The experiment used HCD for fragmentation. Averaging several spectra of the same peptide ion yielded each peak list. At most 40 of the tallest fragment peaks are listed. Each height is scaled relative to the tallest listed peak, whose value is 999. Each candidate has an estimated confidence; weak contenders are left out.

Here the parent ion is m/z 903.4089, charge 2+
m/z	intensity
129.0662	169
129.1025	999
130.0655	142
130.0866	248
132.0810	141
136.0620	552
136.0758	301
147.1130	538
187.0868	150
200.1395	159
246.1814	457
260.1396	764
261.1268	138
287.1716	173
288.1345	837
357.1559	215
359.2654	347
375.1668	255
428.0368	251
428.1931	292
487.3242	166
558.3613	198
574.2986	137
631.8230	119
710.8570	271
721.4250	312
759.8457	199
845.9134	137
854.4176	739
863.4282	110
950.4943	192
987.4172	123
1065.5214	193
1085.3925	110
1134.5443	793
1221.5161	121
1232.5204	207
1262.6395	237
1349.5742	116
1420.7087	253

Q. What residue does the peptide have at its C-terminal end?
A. K, that is, lysine.

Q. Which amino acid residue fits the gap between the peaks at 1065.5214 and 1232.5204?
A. A gap of 166.9990 fits serine (S) with phosphorylation, residue mass 166.9984.

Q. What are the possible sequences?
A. TWSAKS[Phospho]DNDYAQLVK
Probability correct: 99%

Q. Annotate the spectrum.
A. 129.1025 (y1-H2O); 130.0866 (y1-NH3); 136.0758 (imm. Y); 147.1130 (y1); 200.1395 (internal AK); 246.1814 (y2); 260.1396 (a2); 287.1716 (internal SAK); 288.1345 (b2); 357.1559 (b3-H2O); 359.2654 (y3); 375.1668 (b3); 428.1931 (b4-H2O); 487.3242 (y4); 558.3613 (y5); 574.2986 (b5); 631.8230 (y11-H3PO4++); 710.8570 (y13-H3PO4++); 721.4250 (y6); 759.8457 (y13++); 854.4176 (prec-H3PO4++); 950.4943 (y8); 987.4172 (b9-H3PO4); 1065.5214 (y9); 1085.3925 (b9); 1134.5443 (y10-H3PO4); 1221.5161 (b11-H3PO4); 1232.5204 (y10); 1262.6395 (y11-H3PO4); 1349.5742 (b12-H3PO4); 1420.7087 (y13-H3PO4)